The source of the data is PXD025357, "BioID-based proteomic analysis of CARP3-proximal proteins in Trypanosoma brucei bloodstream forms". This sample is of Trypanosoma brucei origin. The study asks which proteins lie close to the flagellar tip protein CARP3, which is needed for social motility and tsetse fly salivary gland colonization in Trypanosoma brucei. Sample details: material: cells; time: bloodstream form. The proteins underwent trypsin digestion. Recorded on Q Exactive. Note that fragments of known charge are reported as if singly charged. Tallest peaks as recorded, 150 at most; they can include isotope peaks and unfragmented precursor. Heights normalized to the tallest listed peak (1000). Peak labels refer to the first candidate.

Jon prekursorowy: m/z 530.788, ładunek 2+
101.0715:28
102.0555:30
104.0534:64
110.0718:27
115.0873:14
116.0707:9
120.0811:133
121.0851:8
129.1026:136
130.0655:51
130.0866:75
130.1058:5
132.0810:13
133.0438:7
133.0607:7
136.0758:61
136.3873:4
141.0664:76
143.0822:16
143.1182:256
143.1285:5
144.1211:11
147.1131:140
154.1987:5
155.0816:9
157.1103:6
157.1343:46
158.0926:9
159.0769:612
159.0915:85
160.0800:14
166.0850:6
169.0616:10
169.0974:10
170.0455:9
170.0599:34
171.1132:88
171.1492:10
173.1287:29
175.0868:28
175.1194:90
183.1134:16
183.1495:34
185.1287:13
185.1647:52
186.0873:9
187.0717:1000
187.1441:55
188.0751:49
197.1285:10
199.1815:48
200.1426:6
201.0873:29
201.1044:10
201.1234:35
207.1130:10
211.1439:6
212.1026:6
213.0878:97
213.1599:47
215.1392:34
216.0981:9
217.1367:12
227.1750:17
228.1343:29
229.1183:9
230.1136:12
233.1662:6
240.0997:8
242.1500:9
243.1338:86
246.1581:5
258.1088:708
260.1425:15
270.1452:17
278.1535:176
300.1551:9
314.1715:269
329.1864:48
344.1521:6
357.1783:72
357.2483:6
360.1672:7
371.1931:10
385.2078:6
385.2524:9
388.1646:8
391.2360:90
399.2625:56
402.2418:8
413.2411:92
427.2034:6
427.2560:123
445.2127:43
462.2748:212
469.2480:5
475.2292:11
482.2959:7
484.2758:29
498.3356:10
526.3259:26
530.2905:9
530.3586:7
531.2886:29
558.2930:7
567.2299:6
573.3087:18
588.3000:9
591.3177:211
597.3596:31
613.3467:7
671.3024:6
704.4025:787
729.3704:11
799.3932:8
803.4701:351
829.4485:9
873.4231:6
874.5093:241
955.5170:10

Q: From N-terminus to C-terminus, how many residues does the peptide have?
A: The peptide is 10 residues long.

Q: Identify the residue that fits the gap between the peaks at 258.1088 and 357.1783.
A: Delta = 99.0695; match: valine (V) (residue mass 99.0684).

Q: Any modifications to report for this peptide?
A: No, there is none to report.

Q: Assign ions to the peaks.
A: 187.07 -> b2; 704.40 -> y6; 258.11 -> b3; 159.08 -> a2; 803.47 -> y7; 314.17 -> int(LEA); 143.12 -> int(AV-CO); 874.51 -> y8; 462.27 -> y4; 591.32 -> y5; 278.15 -> y2; 147.11 -> y1; 129.10 -> y1-H2O; 427.26 -> int(LEAL); 413.24 -> int(AVLE); 391.24 -> y3; 171.11 -> int(AV); 243.13 -> int(LE); 130.09 -> y1-NH3; 357.18 -> b4; 104.05 -> imm. M; 185.16 -> int(VL-CO); 188.08 -> b2+i; 213.16 -> int(VL); 157.13 -> int(AL-CO); 445.21 -> int(EALM); 215.14 -> int(LE-CO); 102.06 -> imm. E; 201.09 -> int(EA); 573.31 -> y5-H2O; 143.08 -> int(AA); 260.14 -> y2-H2O; 115.09 -> int(AA-CO); 160.08 -> a2+i; 185.13 -> int(AL); 230.11 -> a3; 144.12 -> int(AV-CO)+i; 169.06 -> b2-H2O; 242.15 -> int(AAV); 402.24 -> y7^2; 240.10 -> b3-H2O; 130.11 -> y1-H2O+i

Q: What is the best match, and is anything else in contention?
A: DAAVLEALMK
Estimated confidence: secure

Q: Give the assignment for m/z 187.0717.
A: The peak at m/z 187.0717 is the ion b2, which here means the first 2 residues (DA), charge 1+.

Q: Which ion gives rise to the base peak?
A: mz=187.0717; ion=b2; description=the first 2 residues (DA), charge 1+